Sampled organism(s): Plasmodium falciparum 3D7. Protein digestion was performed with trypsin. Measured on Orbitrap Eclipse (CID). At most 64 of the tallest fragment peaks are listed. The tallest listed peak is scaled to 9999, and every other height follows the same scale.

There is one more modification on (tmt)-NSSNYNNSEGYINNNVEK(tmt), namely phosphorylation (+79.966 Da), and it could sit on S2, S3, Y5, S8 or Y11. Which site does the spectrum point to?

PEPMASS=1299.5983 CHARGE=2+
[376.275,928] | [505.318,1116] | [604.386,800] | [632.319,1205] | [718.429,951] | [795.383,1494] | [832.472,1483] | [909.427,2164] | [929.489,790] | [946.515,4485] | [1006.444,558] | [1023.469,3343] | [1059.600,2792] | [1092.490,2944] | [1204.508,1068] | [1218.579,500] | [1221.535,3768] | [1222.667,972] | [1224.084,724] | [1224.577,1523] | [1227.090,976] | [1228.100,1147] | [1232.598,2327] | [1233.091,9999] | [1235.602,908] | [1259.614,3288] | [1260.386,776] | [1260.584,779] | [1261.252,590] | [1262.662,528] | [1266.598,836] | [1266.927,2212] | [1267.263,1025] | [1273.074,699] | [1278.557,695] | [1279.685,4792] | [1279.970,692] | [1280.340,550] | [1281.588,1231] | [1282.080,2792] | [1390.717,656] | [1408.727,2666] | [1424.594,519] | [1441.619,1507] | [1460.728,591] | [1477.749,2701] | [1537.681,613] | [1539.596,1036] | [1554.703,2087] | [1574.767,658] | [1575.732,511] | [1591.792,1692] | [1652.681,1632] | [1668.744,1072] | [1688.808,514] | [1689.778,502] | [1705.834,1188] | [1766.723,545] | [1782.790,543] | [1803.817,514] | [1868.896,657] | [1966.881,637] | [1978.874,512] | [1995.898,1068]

What is seen for b5 at 795.383, b6 at 909.427 and b7 at 1023.469 fits S8 and does not fit Y5. S8 accounts for y8 at 1222.667, y9 at 1279.685 and y10 at 1408.727, which Y11 cannot do. ion(s): b5 at 795.383, b6 at 909.427 and b7 at 1023.469 | fits: S8 | does not fit: S3. The modification is assigned to S8: (tmt)-NSSNYNNS(ph)EGYINNNVEK(tmt).

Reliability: 99%
Fragment annotation: 376.275 (y1) | 505.318 (y2) | 604.386 (y3) | 632.319 (b4) | 718.429 (y4) | 795.383 (b5) | 832.472 (y5) | 909.427 (b6) | 929.489 (y6-NH3) | 946.515 (y6) | 1006.444 (b7-NH3) | 1023.469 (b7) | 1059.600 (y7) | 1092.490 (b8-H3PO4) | 1221.535 (b9-H3PO4) | 1222.667 (y8) | 1262.662 (y9-NH3) | 1278.557 (b10-H3PO4) | 1279.685 (y9) | 1390.717 (y10-H2O) | 1408.727 (y10) | 1441.619 (b11-H3PO4) | 1477.749 (y11-H3PO4) | 1539.596 (b11) | 1554.703 (b12-H3PO4) | 1575.732 (y11) | 1591.792 (y12-H3PO4) | 1652.681 (b12) | 1668.744 (b13-H3PO4) | 1689.778 (y12) | 1705.834 (y13-H3PO4) | 1766.723 (b13) | 1782.790 (b14-H3PO4) | 1803.817 (y13) | 1868.896 (y14-H3PO4) | 1966.881 (y14) | 1995.898 (b16-H3PO4)